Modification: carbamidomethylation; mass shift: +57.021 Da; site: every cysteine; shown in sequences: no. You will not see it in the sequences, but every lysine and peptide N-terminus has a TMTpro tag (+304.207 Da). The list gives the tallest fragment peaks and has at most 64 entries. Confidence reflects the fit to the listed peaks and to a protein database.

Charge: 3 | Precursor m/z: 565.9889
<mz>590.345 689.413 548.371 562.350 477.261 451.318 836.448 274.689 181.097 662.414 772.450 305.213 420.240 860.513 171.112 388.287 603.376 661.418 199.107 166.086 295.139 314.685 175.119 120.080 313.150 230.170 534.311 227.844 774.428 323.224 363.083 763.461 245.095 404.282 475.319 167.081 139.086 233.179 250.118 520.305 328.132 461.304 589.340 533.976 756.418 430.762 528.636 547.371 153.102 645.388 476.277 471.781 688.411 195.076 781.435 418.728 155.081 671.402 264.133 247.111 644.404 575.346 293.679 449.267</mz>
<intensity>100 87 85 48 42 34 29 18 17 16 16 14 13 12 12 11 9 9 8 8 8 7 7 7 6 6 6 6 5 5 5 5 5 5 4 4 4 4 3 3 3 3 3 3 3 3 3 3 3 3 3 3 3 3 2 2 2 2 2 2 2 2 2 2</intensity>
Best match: DGIVM(+15.99)PTNPK 0.99
Elemental formula: C62[13C]14H128N14[15N]4O22S
Monoisotopic mass: 1694.9522 Da
Source protein: Junctional adhesion molecule A (F11R, Q9Y624)
Location: 169-178
Measured neutral mass: 1694.945 Da
Fragment annotation: b3 at 590.345; b4 at 689.413; y2 at 548.371; a3 at 562.350; b2 at 477.261; y1 at 451.318; b5 at 836.448; y2++ at 274.689; int PT-H2O at 181.097; y3 at 662.414; b5-CH4SO at 772.450; intact tag at 305.213; b1 at 420.240; y5 at 860.513; int GI at 171.112; a4 at 661.418; int PT at 199.107; int PTN-H2O at 295.139; int PTN at 313.150; y4 at 763.461; int M(+15.99)P at 245.095; y5++ at 430.762; y3-NH3 at 645.388; b4-H2O at 671.402; int VM(+15.99) at 247.111; y3-H2O at 644.404; a2 at 449.267

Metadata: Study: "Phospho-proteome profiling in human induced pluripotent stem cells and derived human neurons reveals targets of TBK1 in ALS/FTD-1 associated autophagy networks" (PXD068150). Taxon: Homo sapiens. The sample: method: TMTpro 18-plex, Orbitrap HCD MS2. Peptides were generated by digestion with trypsin. MS/MS fragmentation: HCD.